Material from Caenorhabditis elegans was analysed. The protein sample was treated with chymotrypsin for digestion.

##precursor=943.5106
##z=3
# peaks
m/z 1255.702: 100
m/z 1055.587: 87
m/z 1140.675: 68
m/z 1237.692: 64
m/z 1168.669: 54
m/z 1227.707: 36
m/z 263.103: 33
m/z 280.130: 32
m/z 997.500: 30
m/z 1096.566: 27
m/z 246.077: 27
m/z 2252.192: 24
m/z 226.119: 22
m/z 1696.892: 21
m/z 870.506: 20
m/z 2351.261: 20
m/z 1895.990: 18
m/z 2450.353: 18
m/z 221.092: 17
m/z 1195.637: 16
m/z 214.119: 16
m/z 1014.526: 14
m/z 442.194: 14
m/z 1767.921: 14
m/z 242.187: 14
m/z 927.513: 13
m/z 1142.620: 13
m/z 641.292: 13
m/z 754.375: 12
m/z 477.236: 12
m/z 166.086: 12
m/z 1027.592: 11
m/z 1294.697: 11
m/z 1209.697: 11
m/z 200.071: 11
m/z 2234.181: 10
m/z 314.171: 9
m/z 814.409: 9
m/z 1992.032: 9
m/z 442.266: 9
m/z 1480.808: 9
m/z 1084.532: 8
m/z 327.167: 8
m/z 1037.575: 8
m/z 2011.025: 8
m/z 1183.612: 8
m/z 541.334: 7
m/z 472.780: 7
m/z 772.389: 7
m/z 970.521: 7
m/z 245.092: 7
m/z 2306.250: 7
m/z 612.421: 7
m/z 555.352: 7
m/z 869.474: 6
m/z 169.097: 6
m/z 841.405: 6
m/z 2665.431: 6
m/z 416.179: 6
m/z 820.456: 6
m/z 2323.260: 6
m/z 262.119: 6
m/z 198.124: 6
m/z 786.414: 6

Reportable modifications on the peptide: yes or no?
No, there is none to report.

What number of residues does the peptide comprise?
The peptide has 25 residues.

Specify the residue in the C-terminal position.
F, phenylalanine.

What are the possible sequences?
- LKTIREEGQISPQTDAQLKDVVVNF: 99%

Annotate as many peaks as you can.
166.086 → y1
198.124 → internal-PQ-CO
214.119 → internal-VN
226.119 → internal-PQ
242.187 → b2
262.119 → y2-H2O
263.103 → y2-NH3
280.130 → y2
314.171 → internal-DVV
327.167 → internal-PQT
416.179 → internal-QTDA
442.194 → internal-PQTD
442.266 → internal-KDVV
612.421 → b5
641.292 → internal-PQTDAQ
820.456 → y7
870.506 → b7
1027.592 → a9
1037.575 → b9-H2O
1055.587 → b9
1140.675 → a10
1168.669 → b10
1227.707 → a11
1237.692 → b11-H2O
1255.702 → b11
1480.808 → b13
1696.892 → b15
1767.921 → b16
1895.990 → b17
1992.032 → b18-NH3
2234.181 → b20-H2O
2252.192 → b20
2323.260 → a21
2351.261 → b21

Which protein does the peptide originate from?
ATP synthase subunit alpha, mitochondrial (atp-1, Q9XXK1), residues 508 to 532.

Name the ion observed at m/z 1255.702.
That peak, m/z 1255.702, is b11: the first 11 residues (LKTIREEGQIS), charge 1+.

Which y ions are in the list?
y1, y2 and y7.